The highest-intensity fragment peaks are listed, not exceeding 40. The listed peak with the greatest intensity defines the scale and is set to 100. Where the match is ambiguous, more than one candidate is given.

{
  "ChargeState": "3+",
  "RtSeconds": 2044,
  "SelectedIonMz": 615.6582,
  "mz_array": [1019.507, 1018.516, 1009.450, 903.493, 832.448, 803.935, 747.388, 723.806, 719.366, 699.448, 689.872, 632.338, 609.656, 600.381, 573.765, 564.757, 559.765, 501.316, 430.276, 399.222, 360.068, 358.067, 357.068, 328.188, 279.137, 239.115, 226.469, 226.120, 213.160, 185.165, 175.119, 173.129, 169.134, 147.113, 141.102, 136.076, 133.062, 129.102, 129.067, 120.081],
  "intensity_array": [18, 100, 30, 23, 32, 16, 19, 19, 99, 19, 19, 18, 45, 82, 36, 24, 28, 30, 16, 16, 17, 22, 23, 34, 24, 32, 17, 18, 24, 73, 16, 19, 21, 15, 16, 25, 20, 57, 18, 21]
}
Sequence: HTLDAAGLDDHVVAVVGR, firm
PTMs: none | Chemical formula: C79H129N25O26 | Calculated mass: 1843.9541 Da | Mass error: -0.7 ppm | Intensity explained: 32% | Cleavages seen: 9 of 17 | Order not fixed by the main ion series: H1-T2, A5-D10, V15-G17
Fragment ions: 175.12: y1, 430.28: y4, 501.32: y5, 600.38: y6, 699.45: y7, 689.87: y14++, 747.39: y15++, 803.94: y16++, 239.12: b2, 1009.45: b10, 573.77: b11++, 564.76: b11-H2O++, 609.66: precursor-H2O+++

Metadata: Cleaved with trypsin. Note that the data were acquired on orbitrap with HCD fragmentation.